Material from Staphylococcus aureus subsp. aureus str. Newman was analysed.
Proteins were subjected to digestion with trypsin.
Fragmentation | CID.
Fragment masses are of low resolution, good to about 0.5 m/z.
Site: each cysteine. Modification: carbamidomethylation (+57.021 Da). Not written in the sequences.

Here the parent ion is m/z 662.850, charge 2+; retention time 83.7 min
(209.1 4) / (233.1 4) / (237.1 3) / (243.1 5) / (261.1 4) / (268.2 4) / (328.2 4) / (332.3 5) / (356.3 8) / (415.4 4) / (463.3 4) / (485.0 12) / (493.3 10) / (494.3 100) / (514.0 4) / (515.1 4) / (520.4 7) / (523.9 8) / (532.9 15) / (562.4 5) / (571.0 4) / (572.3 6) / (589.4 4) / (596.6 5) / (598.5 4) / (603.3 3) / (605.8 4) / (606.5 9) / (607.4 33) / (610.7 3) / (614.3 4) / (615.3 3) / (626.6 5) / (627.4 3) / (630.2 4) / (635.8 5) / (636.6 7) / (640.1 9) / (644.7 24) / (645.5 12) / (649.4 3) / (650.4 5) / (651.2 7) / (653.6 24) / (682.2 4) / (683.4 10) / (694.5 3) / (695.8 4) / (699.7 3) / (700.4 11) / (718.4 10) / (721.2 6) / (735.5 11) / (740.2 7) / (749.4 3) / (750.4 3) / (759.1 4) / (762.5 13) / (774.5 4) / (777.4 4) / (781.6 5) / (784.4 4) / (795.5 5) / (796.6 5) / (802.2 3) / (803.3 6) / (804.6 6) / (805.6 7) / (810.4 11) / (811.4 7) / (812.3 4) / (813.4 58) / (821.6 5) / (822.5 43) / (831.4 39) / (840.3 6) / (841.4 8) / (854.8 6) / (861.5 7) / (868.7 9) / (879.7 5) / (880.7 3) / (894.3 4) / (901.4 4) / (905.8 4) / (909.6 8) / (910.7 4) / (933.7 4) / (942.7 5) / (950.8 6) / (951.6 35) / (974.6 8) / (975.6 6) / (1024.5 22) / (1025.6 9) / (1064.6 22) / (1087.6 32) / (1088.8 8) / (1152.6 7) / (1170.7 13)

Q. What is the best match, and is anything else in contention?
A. {"EMIESQLPEIK(+8)": "99%"}

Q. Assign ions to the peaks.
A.
- 233.1: a2+
- 243.1: b2-H2O+
- 261.1: b2+
- 268.2: y2+
- 356.3: b3-H2O+
- 494.3: y4+
- 523.9: y9-H2O++
- 532.9: y9++
- 572.3: b5-H2O+
- 607.4: y5+
- 700.4: b6-H2O+
- 718.4: b6+
- 735.5: y6+
- 813.4: b7-H2O+
- 822.5: y7+
- 831.4: b7+
- 951.6: y8+
- 1064.6: y9+
- 1152.6: b10-H2O+
- 1170.7: b10+

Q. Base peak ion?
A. That's y4+ at m/z 494.3, in other words the last 4 residues (PEIK), charge 1+.